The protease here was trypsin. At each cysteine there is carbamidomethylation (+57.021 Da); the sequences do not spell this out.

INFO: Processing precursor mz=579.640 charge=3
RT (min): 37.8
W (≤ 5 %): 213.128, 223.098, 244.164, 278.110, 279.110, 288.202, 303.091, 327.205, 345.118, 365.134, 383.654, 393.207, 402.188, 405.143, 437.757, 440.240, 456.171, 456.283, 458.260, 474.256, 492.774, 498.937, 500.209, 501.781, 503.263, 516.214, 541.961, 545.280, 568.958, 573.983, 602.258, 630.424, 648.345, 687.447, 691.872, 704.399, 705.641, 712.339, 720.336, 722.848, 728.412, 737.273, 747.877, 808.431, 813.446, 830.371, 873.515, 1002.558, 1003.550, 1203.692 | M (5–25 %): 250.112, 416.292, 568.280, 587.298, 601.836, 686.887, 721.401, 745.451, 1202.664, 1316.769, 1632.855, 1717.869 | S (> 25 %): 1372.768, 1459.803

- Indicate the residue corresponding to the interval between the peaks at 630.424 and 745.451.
  The residue mass of aspartate (D) is 115.027, which matches the gap of 115.027.

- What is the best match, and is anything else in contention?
  NYSGLTVEQDTILRK
Assignment confidence: 99%

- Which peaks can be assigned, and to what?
  1459.803 is y13 | 1372.768 is y12 | 1202.664 is y10 | 686.887 is y12²⁺ | 745.451 is y6 | 601.836 is y10²⁺ | 416.292 is y3 | 721.401 is y13-H2O²⁺ | 630.424 is y5 | 501.781 is y8²⁺ | 278.110 is b2 | 458.260 is y12³⁺ | 873.515 is y7 | 1002.558 is y8 | 492.774 is y8-H2O²⁺